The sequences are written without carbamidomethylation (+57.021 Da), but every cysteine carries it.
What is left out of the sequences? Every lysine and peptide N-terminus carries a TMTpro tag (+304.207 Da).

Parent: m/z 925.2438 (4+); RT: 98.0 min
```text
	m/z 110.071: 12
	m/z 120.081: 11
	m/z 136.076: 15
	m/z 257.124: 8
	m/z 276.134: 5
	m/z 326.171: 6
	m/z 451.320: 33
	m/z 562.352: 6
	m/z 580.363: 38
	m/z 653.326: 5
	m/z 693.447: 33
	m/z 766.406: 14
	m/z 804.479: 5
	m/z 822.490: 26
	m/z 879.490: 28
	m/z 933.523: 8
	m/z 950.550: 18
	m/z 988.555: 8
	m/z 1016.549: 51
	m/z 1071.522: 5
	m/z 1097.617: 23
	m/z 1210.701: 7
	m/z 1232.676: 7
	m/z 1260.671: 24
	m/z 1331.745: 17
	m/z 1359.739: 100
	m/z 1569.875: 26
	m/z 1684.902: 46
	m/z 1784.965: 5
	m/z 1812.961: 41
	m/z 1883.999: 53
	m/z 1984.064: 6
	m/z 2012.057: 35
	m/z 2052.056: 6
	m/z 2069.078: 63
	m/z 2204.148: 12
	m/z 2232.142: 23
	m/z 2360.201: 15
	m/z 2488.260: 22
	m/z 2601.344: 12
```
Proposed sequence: EFANIHPFVPLDQAQGYQQLFQELEK
Confidence in the match: 0.99
Other possibilities: none found
Modifications: only the fixed ones | Share of listed intensity explained: 99% | Bonds covered: 20 of 25 | Observed mass: 3696.946 Da
Peak assignments: imm(H) (110.071); imm(F) (120.081); imm(Y) (136.076); QQ internal (257.124); FQ internal (276.134); PLD internal (326.171); y(1) (451.320); y(2)-H2O (562.352); y(2) (580.363); PLDQAQ internal (653.326); y(3) (693.447); b(4) (766.406); y(4)-H2O (804.479); y(4) (822.490); b(5) (879.490); y(5)-NH3 (933.523); y(5) (950.550); a(6) (988.555); b(6) (1016.549); y(6) (1097.617); y(7) (1210.701); a(8) (1232.676); b(8) (1260.671); a(9) (1331.745); b(9) (1359.739); b(11) (1569.875); b(12) (1684.902); a(13) (1784.965); b(13) (1812.961); b(14) (1883.999); a(15) (1984.064); b(15) (2012.057); b(16)-NH3 (2052.056); b(16) (2069.078); a(17) (2204.148); b(17) (2232.142); b(18) (2360.201); b(19) (2488.260); b(20) (2601.344)

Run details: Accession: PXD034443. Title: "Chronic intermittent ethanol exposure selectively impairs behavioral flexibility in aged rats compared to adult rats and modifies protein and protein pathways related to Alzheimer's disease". The sample material stems from Rattus norvegicus. Sample conditions: material: hippocampus; time: aged (70 weeks old at start); tmt mix: ethanol gavage and water gavage rats; fraction: 6. The protease here was trypsin. The peptides were measured on Q Exactive HF.